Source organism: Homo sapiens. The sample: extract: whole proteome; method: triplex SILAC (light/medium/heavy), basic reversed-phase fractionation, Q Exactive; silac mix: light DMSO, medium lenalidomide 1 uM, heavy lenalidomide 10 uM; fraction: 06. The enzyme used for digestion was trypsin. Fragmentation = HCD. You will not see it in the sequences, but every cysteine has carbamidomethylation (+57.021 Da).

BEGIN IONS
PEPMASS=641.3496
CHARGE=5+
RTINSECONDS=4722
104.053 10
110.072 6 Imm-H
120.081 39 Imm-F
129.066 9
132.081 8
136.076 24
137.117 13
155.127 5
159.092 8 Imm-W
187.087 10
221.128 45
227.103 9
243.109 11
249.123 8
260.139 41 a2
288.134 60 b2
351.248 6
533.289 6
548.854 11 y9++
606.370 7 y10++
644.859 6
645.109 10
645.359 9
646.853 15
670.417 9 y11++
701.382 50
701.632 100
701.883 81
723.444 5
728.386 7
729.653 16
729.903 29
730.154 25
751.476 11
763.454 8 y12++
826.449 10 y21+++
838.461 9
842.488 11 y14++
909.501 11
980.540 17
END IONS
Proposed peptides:
  TWIPEVHDQKADVSAWKDLFVPRPVLR, probability 90%
Mods: none | Elemental formula: C149H228N40O39 | Calculated monoisotopic mass: 3201.7087 Da | Intensity explained: 27% | Backbone bonds with an ion: 7 of 26 | Taxon: Homo sapiens | Measured neutral mass: 3201.712 Da | Order taken from the database: T1-W2, I3-V6, H7-V13, S14-A15, L19-R27